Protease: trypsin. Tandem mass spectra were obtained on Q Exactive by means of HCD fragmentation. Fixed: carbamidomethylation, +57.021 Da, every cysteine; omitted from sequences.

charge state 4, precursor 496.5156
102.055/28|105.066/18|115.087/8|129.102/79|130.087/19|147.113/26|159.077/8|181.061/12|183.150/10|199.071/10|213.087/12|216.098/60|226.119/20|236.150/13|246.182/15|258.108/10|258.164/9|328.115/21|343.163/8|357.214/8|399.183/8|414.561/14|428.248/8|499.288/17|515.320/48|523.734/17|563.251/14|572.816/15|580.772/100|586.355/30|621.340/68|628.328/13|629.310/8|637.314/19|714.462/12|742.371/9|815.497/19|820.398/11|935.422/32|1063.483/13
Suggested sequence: LKDAAENPDDVTKAPTAVK - near certain
PTMs: none; Precursor mass error: +0.6 ppm; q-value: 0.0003; Observed mass: 1982.033 Da
Fragment annotation:
  102.06 imm E
  129.10 y1-H2O
  130.09 y1-NH3
  147.11 y1
  246.18 y2
  258.11 int. DAA
  258.16 y5++
  328.12 int. PDD
  357.21 b3
  414.56 y12+++
  428.25 b4
  499.29 b5
  515.32 y5
  572.82 y11++
  586.36 y6
  621.34 y12++
  628.33 b6
  714.46 y7
  742.37 b7
  815.50 y8